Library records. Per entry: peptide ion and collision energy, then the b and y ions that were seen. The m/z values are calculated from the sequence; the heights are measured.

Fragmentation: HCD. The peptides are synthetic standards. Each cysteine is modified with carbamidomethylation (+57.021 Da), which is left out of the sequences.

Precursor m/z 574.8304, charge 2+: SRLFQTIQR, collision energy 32
175.12 : 100 [y1]
244.14 : 26 [b2]
303.18 : 18 [y2]
316.68 : 6 [b5^2+]
357.22 : 8 [b3]
367.20 : 9 [b6^2+]
416.26 : 10 [y3]
504.29 : 11 [b4]
517.31 : 35 [y4]
531.31 : 7 [y8^2+]
632.35 : 24 [b5]
645.37 : 49 [y5]
733.40 : 49 [b6]
792.44 : 68 [y6]
846.48 : 40 [b7]
905.52 : 95 [y7]
974.54 : 47 [b8]

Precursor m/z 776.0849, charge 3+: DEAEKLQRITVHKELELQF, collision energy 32
166.09 : 82 [y1]
245.08 : 100 [b2]
294.14 : 35 [y2]
316.11 : 42 [b3]
407.23 : 9 [y3]
445.16 : 14 [b4]
485.75 : 26 [b8^2+]
536.27 : 9 [y4]
686.34 : 11 [b6]
710.88 : 43 [b12^2+]
774.93 : 38 [b13^2+]
839.45 : 35 [b14^2+]
877.50 : 19 [y14^2+]
895.99 : 49 [b15^2+]
941.55 : 14 [y15^2+]
960.51 : 97 [b16^2+]
1017.05 : 85 [b17^2+]
1041.59 : 12 [y17^2+]
1043.55 : 13 [y8]
1081.08 : 20 [b18^2+]
1283.70 : 13 [b11]

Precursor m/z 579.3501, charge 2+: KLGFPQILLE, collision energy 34
148.06 : 80 [y1]
242.19 : 4 [b2]
261.14 : 100 [y2]
272.17 : 1 [b5^2+]
299.21 : 2 [b3]
336.20 : 27 [b6^2+]
374.23 : 5 [y3]
392.74 : 18 [b7^2+]
446.28 : 34 [b4]
449.28 : 7 [b8^2+]
487.31 : 2 [y4]
505.82 : 1 [b9^2+]
615.37 : 1 [y5]
671.39 : 50 [b6]
712.42 : 7 [y6]
784.47 : 81 [b7]
897.56 : 67 [b8]
1010.64 : 11 [b9]

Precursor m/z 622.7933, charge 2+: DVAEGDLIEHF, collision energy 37
166.09 : 12 [y1]
215.10 : 92 [b2]
286.14 : 33 [b3]
303.15 : 100 [y2]
387.20 : 8 [y6^2+]
415.18 : 14 [b4]
432.19 : 38 [y3]
545.27 : 15 [y4]
658.36 : 12 [y5]
773.38 : 4 [y6]
830.40 : 24 [y7]
942.44 : 2 [b9]
959.45 : 8 [y8]
1030.48 : 13 [y9]

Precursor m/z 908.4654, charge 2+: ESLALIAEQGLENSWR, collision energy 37
175.12 : 22 [y1]
217.08 : 15 [b2]
330.17 : 36 [b3]
361.20 : 10 [y2]
401.20 : 35 [b4]
448.23 : 11 [y3]
514.29 : 13 [b5]
562.27 : 28 [y4]
627.37 : 1 [b6]
691.32 : 13 [y5]
698.41 : 1 [b7]
804.40 : 7 [y6]
861.42 : 38 [y7]
989.48 : 30 [y8]
1118.52 : 37 [y9]
1189.56 : 100 [y10]
1302.64 : 52 [y11]
1415.73 : 19 [y12]
1486.76 : 7 [y13]

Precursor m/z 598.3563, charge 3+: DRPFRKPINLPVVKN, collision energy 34
131.08 : 1 [y2^2+]
133.06 : 45 [y1]
230.15 : 1 [y4^2+]
261.16 : 57 [y2]
272.14 : 21 [b2]
336.68 : 2 [b5^2+]
360.22 : 9 [y3]
400.73 : 2 [b6^2+]
448.78 : 1 [y8^2+]
505.80 : 3 [b8^2+]
516.26 : 1 [b4]
556.35 : 2 [y5]
561.36 : 1 [y10^2+]
562.82 : 8 [b9^2+]
619.36 : 20 [b10^2+]
667.89 : 27 [b11^2+]
672.36 : 2 [b5]
717.42 : 100 [b12^2+]
761.47 : 1 [y13^2+]
766.96 : 76 [b13^2+]
831.00 : 11 [b14^2+]

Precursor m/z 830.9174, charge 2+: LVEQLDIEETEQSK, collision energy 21
147.11 : 7 [y1]
213.16 : 53 [b2]
234.14 : 22 [y2]
342.20 : 28 [b3]
362.20 : 17 [y3]
470.26 : 46 [b4]
491.25 : 19 [y4]
583.34 : 56 [b5]
592.29 : 31 [y5]
596.29 : 3 [y10^2+]
660.32 : 17 [y11^2+]
698.37 : 33 [b6]
721.34 : 38 [y6]
724.84 : 90 [y12^2+]
774.38 : 10 [y13^2+]
811.46 : 32 [b7]
850.38 : 89 [y7]
940.50 : 11 [b8]
963.46 : 35 [y8]
1069.54 : 9 [b9]
1078.49 : 100 [y9]
1170.59 : 5 [b10]
1191.57 : 49 [y10]
1299.63 : 3 [b11]
1319.63 : 26 [y11]
1427.69 : 5 [b12]
1448.68 : 33 [y12]
1514.72 : 2 [b13]
1547.74 : 1 [y13]

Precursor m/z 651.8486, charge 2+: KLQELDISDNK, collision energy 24
147.11 : 14 [y1]
242.19 : 23 [b2]
261.16 : 100 [y2]
370.24 : 15 [b3]
376.18 : 10 [y3]
463.21 : 24 [y4]
499.29 : 10 [b4]
531.26 : 7 [y9^2+]
576.30 : 48 [y5]
587.80 : 8 [y10^2+]
612.37 : 21 [b5]
691.33 : 24 [y6]
727.40 : 47 [b6]
804.41 : 23 [y7]
840.48 : 32 [b7]
927.51 : 12 [b8]
933.45 : 29 [y8]
1042.54 : 90 [b9]
1061.51 : 56 [y9]
1156.58 : 14 [b10]
1174.59 : 54 [y10]

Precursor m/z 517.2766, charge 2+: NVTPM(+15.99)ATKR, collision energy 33
175.12 : 27 [y1]
214.12 : 51 [b2]
315.17 : 24 [b3]
360.20 : 55 [y6^2+]
410.72 : 46 [y7^2+]
412.22 : 3 [b4]
475.30 : 9 [y4]
622.33 : 5 [y5]
719.39 : 100 [y6]
820.43 : 72 [y7]

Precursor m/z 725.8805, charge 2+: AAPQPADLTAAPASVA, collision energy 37
143.08 : 14 [b2]
189.12 : 55 [y2]
240.13 : 54 [b3]
368.19 : 33 [b4]
444.25 : 74 [y5]
515.28 : 30 [y6]
651.31 : 12 [b7]
764.39 : 31 [b8]
865.44 : 100 [b9]
936.48 : 41 [b10]
1007.52 : 54 [b11]